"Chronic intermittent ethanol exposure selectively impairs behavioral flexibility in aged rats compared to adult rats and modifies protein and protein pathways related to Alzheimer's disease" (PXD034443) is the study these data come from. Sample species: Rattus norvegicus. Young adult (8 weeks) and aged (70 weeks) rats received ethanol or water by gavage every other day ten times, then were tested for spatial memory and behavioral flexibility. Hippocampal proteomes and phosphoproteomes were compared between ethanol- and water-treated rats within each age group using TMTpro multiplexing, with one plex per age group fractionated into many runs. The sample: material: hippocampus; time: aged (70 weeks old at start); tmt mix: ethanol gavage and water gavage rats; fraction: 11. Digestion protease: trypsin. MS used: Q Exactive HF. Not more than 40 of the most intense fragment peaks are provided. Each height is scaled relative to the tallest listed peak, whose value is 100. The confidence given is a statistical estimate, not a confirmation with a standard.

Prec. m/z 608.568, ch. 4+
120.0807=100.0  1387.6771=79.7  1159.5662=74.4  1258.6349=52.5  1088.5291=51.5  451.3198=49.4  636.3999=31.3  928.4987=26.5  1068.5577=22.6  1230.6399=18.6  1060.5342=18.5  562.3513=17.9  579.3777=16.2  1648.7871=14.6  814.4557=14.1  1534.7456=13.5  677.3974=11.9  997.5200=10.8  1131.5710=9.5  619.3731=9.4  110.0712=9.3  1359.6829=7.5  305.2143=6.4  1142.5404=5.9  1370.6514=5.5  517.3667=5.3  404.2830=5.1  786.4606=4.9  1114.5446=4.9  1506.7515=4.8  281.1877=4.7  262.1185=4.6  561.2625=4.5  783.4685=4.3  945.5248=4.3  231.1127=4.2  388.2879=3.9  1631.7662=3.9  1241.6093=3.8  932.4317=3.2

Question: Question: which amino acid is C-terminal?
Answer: The residue is lysine (K).

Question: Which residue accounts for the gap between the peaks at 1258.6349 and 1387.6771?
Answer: For a gap of 129.0422, the match is glutamate (E), with residue mass 129.0426.

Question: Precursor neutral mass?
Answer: Computed: 2430.243 Da. Method: (m/z − 1.00728) × 4.

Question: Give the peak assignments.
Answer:
- y1 +K(+304.21), 451.32
- y2 +Q, 579.38
- y3 +G, 636.40
- y4 +F, 783.47
- b1 +(+304.21)-V, 404.28
- b2 +L, 517.37
- b3 +C(+57.02), 677.40
- b4 +H, 814.46
- b5 +N, 928.50
- b6 +C(+57.02), 1088.53
- b7 +A, 1159.57
- b8 +V, 1258.63
- b9 +E, 1387.68
- b10 +F, 1534.75
- b11 +N, 1648.79
- y2-NH3, 562.35
- y3-NH3, 619.37
- b7-NH3, 1142.54
- b8-NH3, 1241.61
- b9-NH3, 1370.65
- b11-NH3, 1631.77
- a4, 786.46
- a6, 1060.53
- a7, 1131.57
- a8, 1230.64
- a9, 1359.68
- a10, 1506.75
- int(FN), 262.12
- imm(H), 110.07
- imm(F), 120.08
- cleaved tag, 305.21

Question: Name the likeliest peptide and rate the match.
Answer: (+304.21)-VLC(+57.02)HNC(+57.02)AVEFNFGQK(+304.21)
Reliability: almost certain
Lower-ranked matches: -